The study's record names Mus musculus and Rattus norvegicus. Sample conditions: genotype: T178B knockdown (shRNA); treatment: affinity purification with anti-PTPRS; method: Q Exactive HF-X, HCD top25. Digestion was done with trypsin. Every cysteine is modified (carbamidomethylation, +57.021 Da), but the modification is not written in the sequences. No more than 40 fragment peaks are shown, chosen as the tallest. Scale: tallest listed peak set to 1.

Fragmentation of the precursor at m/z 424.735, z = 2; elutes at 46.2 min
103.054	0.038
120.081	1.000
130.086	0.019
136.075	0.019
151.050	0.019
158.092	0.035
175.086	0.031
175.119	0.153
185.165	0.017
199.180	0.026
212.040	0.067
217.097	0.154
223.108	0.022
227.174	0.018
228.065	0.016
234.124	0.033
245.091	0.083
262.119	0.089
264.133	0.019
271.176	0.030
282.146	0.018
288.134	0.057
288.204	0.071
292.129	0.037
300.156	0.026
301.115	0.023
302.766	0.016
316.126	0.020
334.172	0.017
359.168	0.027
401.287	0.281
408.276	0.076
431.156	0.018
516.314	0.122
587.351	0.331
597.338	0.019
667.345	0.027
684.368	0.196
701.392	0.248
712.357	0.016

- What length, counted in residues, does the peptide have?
  The peptide is 7 residues long.

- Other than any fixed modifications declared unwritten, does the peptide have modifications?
  No, nothing to report.

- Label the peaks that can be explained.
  {"175.12": "y1 +R", "288.20": "y2 +L", "401.29": "y3 +L", "516.31": "y4 +D", "587.35": "y5 +A", "701.39": "y6 +N", "262.12": "b2 +FN", "158.09": "y1-NH3", "271.18": "y2-NH3", "684.37": "y6-NH3", "245.09": "b2-NH3", "316.13": "b3-NH3", "431.16": "b4-NH3", "234.12": "a2", "199.18": "internal LL-CO", "227.17": "internal LL", "300.16": "internal ADL", "301.12": "internal NAD", "120.08": "F immonium"}

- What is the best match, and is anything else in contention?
  * FNADLLR - high, 99%